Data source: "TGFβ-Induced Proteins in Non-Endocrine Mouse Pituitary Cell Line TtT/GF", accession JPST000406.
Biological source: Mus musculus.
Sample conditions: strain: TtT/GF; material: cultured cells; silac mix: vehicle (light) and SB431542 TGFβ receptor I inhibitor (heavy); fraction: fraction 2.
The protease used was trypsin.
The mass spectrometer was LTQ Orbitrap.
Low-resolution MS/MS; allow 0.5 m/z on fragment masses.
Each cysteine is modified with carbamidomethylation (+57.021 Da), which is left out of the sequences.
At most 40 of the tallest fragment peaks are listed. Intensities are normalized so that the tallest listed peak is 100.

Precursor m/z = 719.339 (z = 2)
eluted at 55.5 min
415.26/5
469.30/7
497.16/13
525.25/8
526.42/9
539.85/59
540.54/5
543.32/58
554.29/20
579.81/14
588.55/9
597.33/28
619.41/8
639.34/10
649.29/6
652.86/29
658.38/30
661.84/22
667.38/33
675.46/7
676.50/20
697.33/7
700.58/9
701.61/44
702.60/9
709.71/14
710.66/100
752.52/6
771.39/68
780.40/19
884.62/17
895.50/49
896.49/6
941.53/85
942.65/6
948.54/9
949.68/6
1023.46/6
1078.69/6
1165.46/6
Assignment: DEDHGILDQFSR[+6.0201] (almost certain, 99%)
Elemental formula: C54[13C]6H90N18O23 | Monoisotopic mass: 1436.6628 Da | Share of listed intensity explained: 82% | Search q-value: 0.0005 | Protein: PALM2-AKAP2 fusion protein (Pakap, O54931) | Residues: 666-677 | Species: Mus musculus | Precursor neutral mass: 1436.663 Da
Ions assigned:
415.26/5 = y3
469.30/7 = a4
497.16/13 = b4
525.25/8 = y4-H2O
526.42/9 = y4-NH3 or a5
539.85/59 = y9++
540.54/5 = ?
543.32/58 = y4
554.29/20 = b5
579.81/14 = ?
588.55/9 = y10-H2O++
597.33/28 = y10++
619.41/8 = ?
639.34/10 = a6
649.29/6 = b6-H2O
652.86/29 = y11-H2O++
658.38/30 = y5
661.84/22 = y11++
667.38/33 = b6
675.46/7 = ?
676.50/20 = ?
697.33/7 = ?
700.58/9 = ?
701.61/44 = ?
702.60/9 = ?
709.71/14 = ?
710.66/100 = precursor-H2O++
752.52/6 = a7
771.39/68 = y6
780.40/19 = b7
884.62/17 = y7
895.50/49 = b8
896.49/6 = b8 M+1
941.53/85 = y8
942.65/6 = y8 M+1
948.54/9 = ?
949.68/6 = ?
1023.46/6 = b9
1078.69/6 = y9
1165.46/6 = ?